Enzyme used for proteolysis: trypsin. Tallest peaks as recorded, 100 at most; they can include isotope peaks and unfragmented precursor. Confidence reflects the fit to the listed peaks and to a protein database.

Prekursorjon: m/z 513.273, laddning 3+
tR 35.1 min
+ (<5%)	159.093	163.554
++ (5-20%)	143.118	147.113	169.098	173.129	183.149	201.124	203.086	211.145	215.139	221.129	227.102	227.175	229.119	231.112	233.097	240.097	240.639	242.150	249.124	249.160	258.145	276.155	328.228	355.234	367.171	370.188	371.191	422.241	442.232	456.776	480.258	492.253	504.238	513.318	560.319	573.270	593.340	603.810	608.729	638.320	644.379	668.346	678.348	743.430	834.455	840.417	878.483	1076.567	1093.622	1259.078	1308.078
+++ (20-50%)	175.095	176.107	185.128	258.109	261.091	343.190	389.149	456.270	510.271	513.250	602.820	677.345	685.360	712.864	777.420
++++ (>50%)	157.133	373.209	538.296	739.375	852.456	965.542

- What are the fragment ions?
  y1 +K: 147.11
y2 +E: 276.16
y3 +P: 373.21
y4 +H: 510.27
y5 +Q: 638.32
y6 +T: 739.38
y6++: 370.19
y7 +L: 852.46
y8 +L: 965.54
y11++ +MEQ: 677.35
y12++ +A: 712.86
b2 +LA: 185.13
b5 +MEQ: 573.27
y2-H2O: 258.15
y4-H2O: 492.25
y9-NH3: 1076.57
y9-H2O++: 538.30
y10-H2O++: 602.82
b6-H2O: 668.35
a2: 157.13
int(AM): 203.09
int(LT): 215.14
int(PE): 227.10
int(LL): 227.18
int(ME-CO): 233.10
int(EQ-H2O): 240.10
int(QL): 242.15
int(EQ): 258.11
int(ME): 261.09
int(QLL): 355.23
int(TQH): 367.17
int(EQL): 371.19
int(MEQ): 389.15
int(LTQH): 480.26

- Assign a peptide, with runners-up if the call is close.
  1. LAMEQLLTQHPEK (confidence 99%)

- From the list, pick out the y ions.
  y1, y2, y3, y4, y5, y6, y7, y8, y11 and y12.

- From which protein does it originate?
  Alpha,alpha-trehalose-phosphate synthase [UDP-forming] 5 (TPS5, O23617), residues 354 to 366.